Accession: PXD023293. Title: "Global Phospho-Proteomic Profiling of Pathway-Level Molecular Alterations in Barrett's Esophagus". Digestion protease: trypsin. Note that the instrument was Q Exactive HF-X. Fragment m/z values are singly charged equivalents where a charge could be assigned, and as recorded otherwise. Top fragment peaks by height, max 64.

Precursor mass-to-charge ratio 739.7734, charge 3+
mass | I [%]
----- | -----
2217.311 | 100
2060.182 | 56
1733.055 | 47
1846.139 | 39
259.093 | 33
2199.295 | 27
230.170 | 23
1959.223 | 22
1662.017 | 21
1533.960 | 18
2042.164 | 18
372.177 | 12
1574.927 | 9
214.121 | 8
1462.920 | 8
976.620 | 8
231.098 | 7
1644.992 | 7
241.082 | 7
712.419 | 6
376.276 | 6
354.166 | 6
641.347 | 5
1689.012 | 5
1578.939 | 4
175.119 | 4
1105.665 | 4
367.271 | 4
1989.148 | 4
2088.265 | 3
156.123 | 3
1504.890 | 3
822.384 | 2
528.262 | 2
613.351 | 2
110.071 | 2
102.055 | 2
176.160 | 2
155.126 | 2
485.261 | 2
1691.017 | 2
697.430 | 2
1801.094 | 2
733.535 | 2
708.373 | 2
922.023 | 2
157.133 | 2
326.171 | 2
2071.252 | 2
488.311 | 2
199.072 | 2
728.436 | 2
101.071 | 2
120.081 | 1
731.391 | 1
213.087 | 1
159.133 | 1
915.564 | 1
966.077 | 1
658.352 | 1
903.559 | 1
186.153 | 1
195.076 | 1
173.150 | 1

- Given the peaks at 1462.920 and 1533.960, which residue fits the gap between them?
  It works out to 71.040, which fits alanine (A) (residue mass 71.037).

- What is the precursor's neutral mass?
  2216.298 Da, found by subtracting 1.00728 from the m/z and multiplying the difference by 3.

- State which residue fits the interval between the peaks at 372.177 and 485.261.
  The gap is 113.084, which matches leucine or isoleucine (L/I), residue mass 113.084.

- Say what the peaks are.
  y1 at 376.276 | y2 at 733.535 | y2²⁺ at 367.271 | y4 at 976.620 | y5 at 1105.665 | y6 at 1462.920 | y7 at 1533.960 | y8 at 1662.017 | y9 at 1733.055 | y10 at 1846.139 | y11 at 1959.223 | y12 at 2088.265 | b2 at 259.093 | b3 at 372.177 | b4 at 485.261 | y8-NH3 at 1644.992 | y12-NH3 at 2071.252 | b2-H2O at 241.082 | b3-H2O at 354.166 | a1 at 102.055 | a2 at 231.098 | prec at 2217.311 | immonium Q at 101.071 | cleaved tag at 230.170

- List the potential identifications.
  * EEILAQAK(tmt)ENEK(tmt)K(tmt) [0.99]

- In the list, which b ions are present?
  b2, b3 and b4.

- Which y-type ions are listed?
  y1, y2, y4, y5, y6, y7, y8, y9, y10, y11 and y12.

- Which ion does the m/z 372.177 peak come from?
  Peak at m/z 372.177, assigned b3: the first 3 residues (EEI), charge 1+.

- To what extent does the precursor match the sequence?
  The error is -0.1 ppm, given a calculated m/z of 739.7734.